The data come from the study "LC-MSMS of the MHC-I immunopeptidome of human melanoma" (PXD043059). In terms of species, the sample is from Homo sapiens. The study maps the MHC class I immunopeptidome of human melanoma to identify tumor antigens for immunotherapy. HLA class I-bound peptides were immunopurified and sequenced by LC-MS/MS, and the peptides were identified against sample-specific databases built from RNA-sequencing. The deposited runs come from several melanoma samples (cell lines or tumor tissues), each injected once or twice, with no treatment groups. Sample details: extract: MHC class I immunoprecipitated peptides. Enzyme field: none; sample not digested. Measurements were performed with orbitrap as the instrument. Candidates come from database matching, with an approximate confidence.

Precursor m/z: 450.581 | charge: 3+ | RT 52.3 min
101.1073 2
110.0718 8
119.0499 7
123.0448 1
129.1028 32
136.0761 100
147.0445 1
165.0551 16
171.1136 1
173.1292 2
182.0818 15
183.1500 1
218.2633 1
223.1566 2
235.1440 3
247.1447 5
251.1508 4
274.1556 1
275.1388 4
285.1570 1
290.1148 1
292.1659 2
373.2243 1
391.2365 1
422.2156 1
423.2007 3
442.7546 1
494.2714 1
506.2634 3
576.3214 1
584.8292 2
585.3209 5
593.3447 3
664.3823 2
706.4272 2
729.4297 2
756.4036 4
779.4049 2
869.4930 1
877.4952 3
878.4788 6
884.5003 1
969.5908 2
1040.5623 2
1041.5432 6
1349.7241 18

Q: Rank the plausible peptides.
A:
  KYVDKIHIGNY (very strong)

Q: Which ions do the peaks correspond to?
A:
| m/z | ion |
|---|---|
| 101.1073 | a1 |
| 110.0718 | imm(H) |
| 136.0761 | imm(Y) |
| 171.1136 | IG internal |
| 182.0818 | y1 |
| 223.1566 | IH-28 internal |
| 251.1508 | IH internal |
| 274.1556 | b2-18 |
| 275.1388 | b2-17 |
| 285.1570 | IGN internal |
| 292.1659 | b2 |
| 373.2243 | b3-18 |
| 391.2365 | b3 |
| 422.2156 | HIGN internal |
| 442.7546 | b7(2+) |
| 494.2714 | DKIH internal |
| 506.2634 | b4 |
| 576.3214 | b10-17(2+) |
| 584.8292 | b10(2+) |
| 729.4297 | b6-18 |
| 884.5003 | b7 |
| 1040.5623 | y9-18 |
| 1041.5432 | y9-17 |
| 1349.7241 | p |

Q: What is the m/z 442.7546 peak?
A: That peak, m/z 442.7546, is b7(2+): the first 7 residues (KYVDKIH), charge 2+.

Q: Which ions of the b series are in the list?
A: b2, b3, b4, b7 and b10.